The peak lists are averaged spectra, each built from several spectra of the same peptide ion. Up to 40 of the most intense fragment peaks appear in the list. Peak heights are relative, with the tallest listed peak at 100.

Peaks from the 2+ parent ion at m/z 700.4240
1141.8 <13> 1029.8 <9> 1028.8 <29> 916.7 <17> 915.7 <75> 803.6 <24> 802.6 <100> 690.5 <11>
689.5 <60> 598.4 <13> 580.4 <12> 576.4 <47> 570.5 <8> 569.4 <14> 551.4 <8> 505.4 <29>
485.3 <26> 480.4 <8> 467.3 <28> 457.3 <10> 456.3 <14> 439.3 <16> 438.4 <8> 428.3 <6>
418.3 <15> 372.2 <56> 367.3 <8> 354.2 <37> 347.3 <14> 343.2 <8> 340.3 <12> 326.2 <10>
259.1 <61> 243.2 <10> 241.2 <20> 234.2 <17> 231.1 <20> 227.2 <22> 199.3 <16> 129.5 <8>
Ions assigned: y2 +SK (234.2) | y3 +L (347.3) | y4 +A (418.3) | y5 +S (505.4) | y6 +A (576.4) | y7 +L (689.5) | y8 +L (802.6) | y9 +I (915.7) | y10 +L (1028.8) | y11 +L (1141.8) | b2 +EE (259.1) | b3 +L (372.2) | b4 +L (485.3) | b5 +I (598.4) | b2-H2O (241.2) | b3-H2O (354.2) | b4-H2O (467.3) | b5-H2O (580.4) | a2 (231.1) | y7 M+1 (690.5) | y8 M+1 (803.6) | y9 M+1 (916.7) | y10 M+1 (1029.8)
Best candidate: EELLILLASALSK - 0.99
PTMs: none; Molecular formula: C64H114N14O20; Intensity explained: 80%

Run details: The sample derives from Zea mays. MS/MS fragmentation: HCD. Fragments were measured at unit resolution, so match them within 0.5 m/z.